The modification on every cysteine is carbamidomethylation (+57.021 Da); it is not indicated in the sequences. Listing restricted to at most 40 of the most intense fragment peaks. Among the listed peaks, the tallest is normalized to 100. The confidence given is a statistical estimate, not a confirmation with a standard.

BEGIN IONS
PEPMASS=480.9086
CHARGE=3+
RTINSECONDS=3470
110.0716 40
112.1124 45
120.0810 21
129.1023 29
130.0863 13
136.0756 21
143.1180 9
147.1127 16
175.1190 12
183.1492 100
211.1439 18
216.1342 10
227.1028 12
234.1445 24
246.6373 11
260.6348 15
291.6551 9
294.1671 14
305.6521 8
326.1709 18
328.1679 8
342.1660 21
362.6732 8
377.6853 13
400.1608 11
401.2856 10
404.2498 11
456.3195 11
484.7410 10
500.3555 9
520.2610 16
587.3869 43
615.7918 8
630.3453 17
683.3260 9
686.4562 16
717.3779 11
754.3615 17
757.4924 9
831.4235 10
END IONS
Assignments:
H immonium 110.0716
F immonium 120.0810
y1-H2O 129.1023
y1-NH3 130.0863
y1 147.1127
a2 183.1492
b2 211.1439
y2-H2O 216.1342
internal PE 227.1028
y2 234.1445
b5²⁺ 305.6521
b3 326.1709
b6²⁺ 362.6732
internal DFH 400.1608
y4 404.2498
y9²⁺ 484.7410
y11²⁺ 615.7918
y6 630.3453
y7 717.3779
y8 831.4235
Proposed sequence: [+26.0157]-ALDFHNSPEGISK
Estimated confidence: 85%
Other candidates: another sequence or form [15%]
Calculated mass: 1439.7045 Da | Bond coverage: 9 of 12 | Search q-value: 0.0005 | Source protein: Collagen alpha-1(XI) chain (COL11A1, P12107) | Position in protein: 44-56 | Species: Homo sapiens | Neutral mass: 1439.704 Da | Order not fixed by the main ion series: A1-L2, P8-E9, G10-I11

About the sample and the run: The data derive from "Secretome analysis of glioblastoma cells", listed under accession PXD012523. Origin (species): Homo sapiens. Conditions of this sample: strain: LN308 glioblastoma cell line; material: conditioned medium (secretome); medium: serum-free DMEM; extract: ethanol-precipitated proteins, tryptic digest. Digestion: trypsin. How were the spectra acquired? On Q Exactive, using HCD.